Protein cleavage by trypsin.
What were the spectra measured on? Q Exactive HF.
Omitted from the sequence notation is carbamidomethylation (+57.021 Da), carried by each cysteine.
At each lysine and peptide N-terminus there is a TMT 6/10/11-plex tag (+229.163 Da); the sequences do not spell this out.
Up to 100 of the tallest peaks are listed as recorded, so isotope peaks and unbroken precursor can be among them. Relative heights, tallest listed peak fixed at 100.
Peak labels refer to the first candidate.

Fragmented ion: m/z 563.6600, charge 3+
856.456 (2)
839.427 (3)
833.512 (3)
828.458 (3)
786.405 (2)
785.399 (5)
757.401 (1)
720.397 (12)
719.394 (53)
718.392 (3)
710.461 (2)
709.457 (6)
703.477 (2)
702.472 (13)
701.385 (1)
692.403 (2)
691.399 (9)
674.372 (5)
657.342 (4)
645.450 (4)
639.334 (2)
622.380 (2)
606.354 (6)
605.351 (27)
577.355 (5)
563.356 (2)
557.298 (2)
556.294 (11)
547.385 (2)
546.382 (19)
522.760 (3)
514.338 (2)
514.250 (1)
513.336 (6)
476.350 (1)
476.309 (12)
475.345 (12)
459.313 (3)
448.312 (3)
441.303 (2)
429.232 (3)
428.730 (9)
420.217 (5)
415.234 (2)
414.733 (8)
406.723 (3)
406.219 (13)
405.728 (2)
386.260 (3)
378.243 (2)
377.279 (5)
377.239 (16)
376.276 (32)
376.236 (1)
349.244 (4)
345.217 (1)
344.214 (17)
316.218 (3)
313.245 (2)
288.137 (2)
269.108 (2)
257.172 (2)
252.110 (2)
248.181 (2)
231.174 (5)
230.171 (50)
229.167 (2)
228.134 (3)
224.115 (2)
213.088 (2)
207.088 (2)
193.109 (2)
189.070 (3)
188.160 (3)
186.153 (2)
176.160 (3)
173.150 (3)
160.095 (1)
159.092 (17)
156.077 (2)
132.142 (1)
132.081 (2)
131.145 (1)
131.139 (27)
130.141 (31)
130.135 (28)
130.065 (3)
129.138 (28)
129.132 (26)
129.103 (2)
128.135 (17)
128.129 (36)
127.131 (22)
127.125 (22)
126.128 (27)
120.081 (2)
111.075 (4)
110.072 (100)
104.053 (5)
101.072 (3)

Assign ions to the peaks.
mz,ion
376.276,y1 +K
475.345,y2 +V
546.382,y3 +A
645.450,y4 +V
702.472,y5 +G
833.512,y6 +M
377.239,b1 +F
476.309,b2 +V
605.351,b3 +E
719.394,b4 +N
856.456,b5 +H
428.730,b5^2
522.760,b7^2 +MG
657.342,b10^2 +VAV
701.385,b4-18
839.427,b5-17
420.217,b5-17^2
514.250,b7-17^2
349.244,a1
448.312,a2
577.355,a3
691.399,a4
828.458,a5
189.070,internal MG
224.115,internal NH-28
228.134,internal GVA
252.110,internal NH
269.108,internal HM
288.137,internal MGV
104.053,imm M
110.072,imm H
120.081,imm F
230.171,intact tag
126.128,reporter ion
127.125,reporter ion
127.131,reporter ion
128.129,reporter ion
128.135,reporter ion
129.132,reporter ion
129.138,reporter ion
130.135,reporter ion
130.141,reporter ion
131.139,reporter ion
131.145,reporter ion
111.075,imm H M+1
132.142,reporter ion M+1
231.174,intact tag M+1
377.279,y1 M+1
378.243,b1 M+1
429.232,b5^2 M+1
476.350,y2 M+1
547.385,y3 M+1
606.354,b3 M+1
692.403,a4 M+1
703.477,y5 M+1
720.397,b4 M+1

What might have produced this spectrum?
FVENHMGVAVK (very strong)